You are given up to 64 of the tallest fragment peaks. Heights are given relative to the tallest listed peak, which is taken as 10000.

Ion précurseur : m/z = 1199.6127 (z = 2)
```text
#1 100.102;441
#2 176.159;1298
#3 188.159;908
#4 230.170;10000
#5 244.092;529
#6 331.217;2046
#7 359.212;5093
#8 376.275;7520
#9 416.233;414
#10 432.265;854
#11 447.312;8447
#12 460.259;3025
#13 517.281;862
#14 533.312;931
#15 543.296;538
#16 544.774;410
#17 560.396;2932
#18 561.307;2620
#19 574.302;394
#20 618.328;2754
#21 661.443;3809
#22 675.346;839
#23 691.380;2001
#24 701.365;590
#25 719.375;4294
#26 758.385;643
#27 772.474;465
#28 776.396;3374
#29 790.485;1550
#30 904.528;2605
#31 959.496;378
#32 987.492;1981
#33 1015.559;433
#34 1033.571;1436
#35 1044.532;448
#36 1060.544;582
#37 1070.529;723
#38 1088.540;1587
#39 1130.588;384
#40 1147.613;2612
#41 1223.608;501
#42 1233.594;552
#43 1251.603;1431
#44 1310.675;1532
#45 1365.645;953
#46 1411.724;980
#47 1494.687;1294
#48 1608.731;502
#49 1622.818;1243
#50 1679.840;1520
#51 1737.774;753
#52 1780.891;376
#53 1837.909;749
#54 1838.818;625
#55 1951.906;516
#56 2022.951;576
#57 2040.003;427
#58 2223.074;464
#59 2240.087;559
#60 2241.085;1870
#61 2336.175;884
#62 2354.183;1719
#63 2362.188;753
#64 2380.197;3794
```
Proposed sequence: [TMT6plex]-ETTGTGPNTYNENETIAK[TMT6plex] (confidence 0.99)
Chemical formula: C96[13C]8H166N24[15N]2O38
Share of listed intensity explained: 85%
Bonds covered: 16 of 17
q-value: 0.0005
Species: Nematostella vectensis
Order taken from the database: P7-N8
Peak identities: 230.170 whole tag; 447.312 y(2); 376.275 y(1); 359.212 b(1); 719.375 b(5); 661.443 y(4); 776.396 b(6); 460.259 b(2); 560.396 y(3); 618.328 b(4); 561.307 b(3); 1147.613 y(8); 904.528 y(6); 331.217 a(1); 691.380 a(5); 987.492 b(8); 1088.540 b(9); 790.485 y(5); 1310.675 y(9); 1679.840 y(13); 1033.571 y(7); 1251.603 b(10); 1494.687 b(12); 1622.818 y(12); 1411.724 y(10); 1365.645 b(11); 533.312 a(3); 432.265 a(2); 1737.774 b(14); 1837.909 y(15); 1070.529 b(9)-H2O; 758.385 b(6)-H2O; 1838.818 b(15); 701.365 b(5)-H2O; 1060.544 a(9); 2022.951 b(17); 1233.594 b(10)-H2O; 543.296 b(3)-H2O; 244.092 int NE; 1951.906 b(16); 1608.731 b(13); 1223.608 a(10); 772.474 y(5)-H2O; 1015.559 y(7)-H2O; 2040.003 y(17); 1130.588 y(8)-NH3; 959.496 a(8); 1780.891 y(14)

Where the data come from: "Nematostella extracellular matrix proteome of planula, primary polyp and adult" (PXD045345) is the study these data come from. Organism(s): Nematostella vectensis. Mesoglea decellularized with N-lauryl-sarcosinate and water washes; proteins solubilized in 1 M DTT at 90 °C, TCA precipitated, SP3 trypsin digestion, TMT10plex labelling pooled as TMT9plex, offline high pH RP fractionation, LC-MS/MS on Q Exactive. Sample conditions: material: decellularized mesoglea (extracellular matrix). Proteolysis was carried out with trypsin. Recorded on Q Exactive.